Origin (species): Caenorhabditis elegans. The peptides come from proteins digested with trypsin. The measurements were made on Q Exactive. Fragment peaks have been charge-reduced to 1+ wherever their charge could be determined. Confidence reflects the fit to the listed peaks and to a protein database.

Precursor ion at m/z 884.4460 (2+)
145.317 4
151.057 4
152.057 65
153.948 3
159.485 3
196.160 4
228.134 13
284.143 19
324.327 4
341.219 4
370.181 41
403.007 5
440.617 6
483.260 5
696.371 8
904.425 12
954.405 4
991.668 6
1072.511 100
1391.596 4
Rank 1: C[Pyro-carbamidomethyl]IIINVPAPTDEDVTK (confidence 40%) / something else (confidence 60%)
Assignments:
1072.511  y10
370.181  b3
228.134  internal IN
904.425  y8
696.371  b6
483.260  b4
341.219  internal IIN